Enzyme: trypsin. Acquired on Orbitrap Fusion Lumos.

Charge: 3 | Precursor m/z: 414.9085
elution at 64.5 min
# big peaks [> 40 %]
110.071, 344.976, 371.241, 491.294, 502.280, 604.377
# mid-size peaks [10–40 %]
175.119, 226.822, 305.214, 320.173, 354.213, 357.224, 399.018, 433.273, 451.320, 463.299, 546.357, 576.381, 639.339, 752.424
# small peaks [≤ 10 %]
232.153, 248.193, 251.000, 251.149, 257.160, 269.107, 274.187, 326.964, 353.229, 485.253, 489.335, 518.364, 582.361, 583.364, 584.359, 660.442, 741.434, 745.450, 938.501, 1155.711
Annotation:
y1 +R	175.119
y2 +V	274.187
y3 +P	371.241
y4 +M	502.280
y5 +H	639.339
y5^2	320.173
y6 +L	752.424
b1 +[+304.2071]-W	491.294
b2 +L	604.377
b3 +H	741.434
y2-NH3	257.160
y3-H2O	353.229
y3-NH3	354.213
y4-NH3	485.253
a1	463.299
a2	576.381
internal LH	251.149
internal HM	269.107
immonium H	110.071
intact tag	305.214
Candidate sequences:
- [+304.2071]-WLHMPVR, 0.99
Modifications: a TMTpro tag on the N-terminus
Chemical formula: C52[13C]7H92N14[15N]2O11S
Calculated monoisotopic mass: 1241.7028 Da
Matched intensity: 64%
Cleavages seen: 6 of 6